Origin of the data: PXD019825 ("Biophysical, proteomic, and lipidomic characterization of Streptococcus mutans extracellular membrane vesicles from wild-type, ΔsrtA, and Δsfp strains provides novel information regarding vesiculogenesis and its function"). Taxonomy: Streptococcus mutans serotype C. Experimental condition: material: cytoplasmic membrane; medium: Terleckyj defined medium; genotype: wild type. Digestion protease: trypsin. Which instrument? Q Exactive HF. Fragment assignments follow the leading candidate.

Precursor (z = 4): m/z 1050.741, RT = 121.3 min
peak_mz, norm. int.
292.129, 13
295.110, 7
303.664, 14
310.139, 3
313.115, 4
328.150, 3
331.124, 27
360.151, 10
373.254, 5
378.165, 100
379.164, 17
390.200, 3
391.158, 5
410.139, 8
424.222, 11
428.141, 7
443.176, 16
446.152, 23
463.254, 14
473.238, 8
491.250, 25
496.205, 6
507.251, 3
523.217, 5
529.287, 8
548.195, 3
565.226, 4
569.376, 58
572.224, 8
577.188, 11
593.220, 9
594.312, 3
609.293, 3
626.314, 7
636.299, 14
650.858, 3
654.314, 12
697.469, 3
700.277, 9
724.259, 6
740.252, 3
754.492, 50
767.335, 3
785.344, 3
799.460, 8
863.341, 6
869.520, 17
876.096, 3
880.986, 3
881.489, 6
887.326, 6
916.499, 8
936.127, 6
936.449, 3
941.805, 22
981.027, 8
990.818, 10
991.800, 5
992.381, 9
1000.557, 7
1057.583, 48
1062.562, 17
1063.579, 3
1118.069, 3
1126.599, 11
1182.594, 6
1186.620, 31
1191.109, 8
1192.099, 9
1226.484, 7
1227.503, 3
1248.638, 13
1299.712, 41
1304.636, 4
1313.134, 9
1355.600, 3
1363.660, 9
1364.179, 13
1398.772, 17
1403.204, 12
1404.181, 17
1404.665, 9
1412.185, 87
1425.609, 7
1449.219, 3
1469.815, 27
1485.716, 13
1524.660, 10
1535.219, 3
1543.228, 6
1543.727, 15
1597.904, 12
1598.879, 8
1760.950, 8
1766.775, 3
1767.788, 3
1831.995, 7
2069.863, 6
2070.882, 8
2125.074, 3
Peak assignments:
373.25: y3 +VVR
569.38: y5 +PV
697.47: y6 +K
754.49: y7 +G
869.52: y8 +N[Deamidated]
1000.56: y9 +M
1057.58: y10 +G
529.29: y10^2
1186.62: y11 +E
1299.71: y12 +L
1398.77: y13 +V
1469.82: y14 +A
1597.90: y15 +K
799.46: y15^2
1760.95: y16 +Y
880.99: y16^2
1832.00: y17 +A
916.50: y17^2
981.03: y18^2 +E
1062.56: y19^2 +Y
1126.60: y20^2 +Q
1191.11: y21^2 +E
1248.64: y22^2 +D
1313.13: y23^2 +E
1363.66: y24^2 +T
1412.19: y25^2 +P
941.81: y25^3
1485.72: y26^2 +F
990.82: y26^3
1543.23: y27^2 +D
378.17: b3 +TEF
491.25: b4 +L
654.31: b5 +Y
785.34: b6 +M
1118.07: y20-NH3^2
1182.59: y21-NH3^2
1304.64: y23-NH3^2
1403.20: y25-H2O^2
360.15: b3-H2O
473.24: b4-H2O
636.30: b5-H2O
767.34: b6-H2O
463.25: a4
626.31: a5
292.13: int. QY
295.11: int. YM
310.14: int. PTE-H2O
313.12: int. DSQ-H2O
328.15: int. PTE
331.12: int. DSQ
390.20: int. EFL
391.16: int. QDF
410.14: int. YMD
424.22: int. FLY
443.18: int. PTED
446.15: int. DSQD
523.22: int. LYMD
700.28: int. PTEDEQ
881.49: y16^2+i
1543.73: y27^2+i
Best candidate: TEFLYMDSQDFPTEDEQYEAYKAVLEGMN[Deamidated]GKPVVVR 99%
Formula: C187H279N43O63S2 | Intensity explained: 79% | Bonds covered: 28 of 35 | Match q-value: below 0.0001 | Protein match: Phosphoenolpyruvate-protein phosphotransferase (ptsI, P45595)